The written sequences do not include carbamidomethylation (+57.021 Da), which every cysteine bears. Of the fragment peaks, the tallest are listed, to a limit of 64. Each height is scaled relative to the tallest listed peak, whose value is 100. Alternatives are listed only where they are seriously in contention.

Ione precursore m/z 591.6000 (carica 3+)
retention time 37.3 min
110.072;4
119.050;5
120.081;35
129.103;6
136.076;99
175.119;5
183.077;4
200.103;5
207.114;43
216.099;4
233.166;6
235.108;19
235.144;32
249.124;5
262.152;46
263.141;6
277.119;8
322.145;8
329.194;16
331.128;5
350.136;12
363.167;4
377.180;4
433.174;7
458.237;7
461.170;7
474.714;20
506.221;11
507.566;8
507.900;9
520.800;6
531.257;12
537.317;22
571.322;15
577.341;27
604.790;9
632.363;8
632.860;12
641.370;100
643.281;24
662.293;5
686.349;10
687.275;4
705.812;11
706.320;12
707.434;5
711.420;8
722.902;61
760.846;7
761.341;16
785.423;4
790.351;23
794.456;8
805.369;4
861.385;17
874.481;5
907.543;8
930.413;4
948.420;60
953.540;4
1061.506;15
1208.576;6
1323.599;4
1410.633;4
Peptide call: YAQSDFISAFHEDSR
Certainty: high, 99%
Modifications: none
Elemental formula: C78H109N21O27
Calculated mass: 1771.7802 Da
Precursor error: -1.1 ppm
Cleavages seen: 14 of 14
Taxon: Homo sapiens
Order taken from the database: none
Peak labels: 175.119 -> y1 | 262.152 -> y2 | 377.180 -> y3 | 506.221 -> y4 | 643.281 -> y5 | 322.145 -> y5++ | 790.351 -> y6 | 861.385 -> y7 | 948.420 -> y8 | 474.714 -> y8++ | 1061.506 -> y9 | 531.257 -> y9++ | 1208.576 -> y10 | 604.790 -> y10++ | 1323.599 -> y11 | 1410.633 -> y12 | 805.369 -> y14++ | 235.108 -> b2 | 363.167 -> b3 | 930.413 -> y8-H2O | 760.846 -> y13-H2O++ | 761.341 -> y13-NH3++ | 433.174 -> b4-NH3 | 207.114 -> a2 | 200.103 -> int. AQ | 216.099 -> int. QS | 331.128 -> int. QSD | 350.136 -> int. SDF | 110.072 -> immonium H | 120.081 -> immonium F | 136.076 -> immonium Y

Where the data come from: Organism(s): Homo sapiens. Peptide fragmentation: HCD.